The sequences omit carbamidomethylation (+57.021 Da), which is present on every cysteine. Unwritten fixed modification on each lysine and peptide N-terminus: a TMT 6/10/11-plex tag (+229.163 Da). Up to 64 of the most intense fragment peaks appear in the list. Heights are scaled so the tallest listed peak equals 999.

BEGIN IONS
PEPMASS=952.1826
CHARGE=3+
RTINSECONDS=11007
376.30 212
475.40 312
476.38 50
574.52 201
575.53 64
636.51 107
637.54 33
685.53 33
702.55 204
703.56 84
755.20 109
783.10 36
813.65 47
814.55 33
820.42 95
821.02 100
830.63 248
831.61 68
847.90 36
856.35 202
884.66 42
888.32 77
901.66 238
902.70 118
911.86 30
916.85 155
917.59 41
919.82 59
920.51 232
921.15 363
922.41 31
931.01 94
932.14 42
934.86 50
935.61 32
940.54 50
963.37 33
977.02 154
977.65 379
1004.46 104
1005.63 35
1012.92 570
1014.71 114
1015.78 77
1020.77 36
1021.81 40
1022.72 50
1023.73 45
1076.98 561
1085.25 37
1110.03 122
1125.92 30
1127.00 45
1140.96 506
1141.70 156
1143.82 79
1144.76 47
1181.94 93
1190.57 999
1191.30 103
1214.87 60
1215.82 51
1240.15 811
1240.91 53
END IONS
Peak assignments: 376.30 y1 | 475.40 y2 | 476.38 y2 M+1 | 574.52 y3 | 575.53 y3 M+1 | 636.51 b4 | 637.54 b4 M+1 | 685.53 y4-NH3 | 702.55 y4 | 703.56 y4 M+1 | 813.65 y5-NH3 | 821.02 b14++ | 830.63 y5 | 831.61 y5 M+1 | 856.35 b15++ | 884.66 y6-NH3 | 901.66 y6 | 902.70 y6 M+1 | 921.15 b16++ | 977.65 b17++ | 1012.92 b18++ | 1014.71 y7 | 1015.78 y7 M+1 | 1022.72 b8 | 1076.98 b19++ | 1110.03 y19++ | 1140.96 b20++ | 1143.82 y8 | 1144.76 y8 M+1 | 1181.94 b21-H2O++ | 1190.57 b21++ | 1214.87 y9 | 1215.82 y9 M+1 | 1240.15 b22++
Leading candidate: VHGLPTTSPSGMN[+0.9840]MAELAQQVVK 0.75; alternatively anything else 0.25

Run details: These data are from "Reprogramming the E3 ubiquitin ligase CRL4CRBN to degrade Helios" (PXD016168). Origin (species): Homo sapiens. The sample: run type: fraction series; strain: Jurkat; material: cells; health: T-cell acute lymphoblastic leukemia cell line; time: 4 hours; tmt channels: vehicle (DMSO) x3, ALV1 1 µM, ALV2 1 µM; fraction: 20. The protease here was trypsin. MS/MS on Orbitrap Fusion Lumos, fragmentation by CID. The fragment scans are low resolution (about ±0.5 m/z).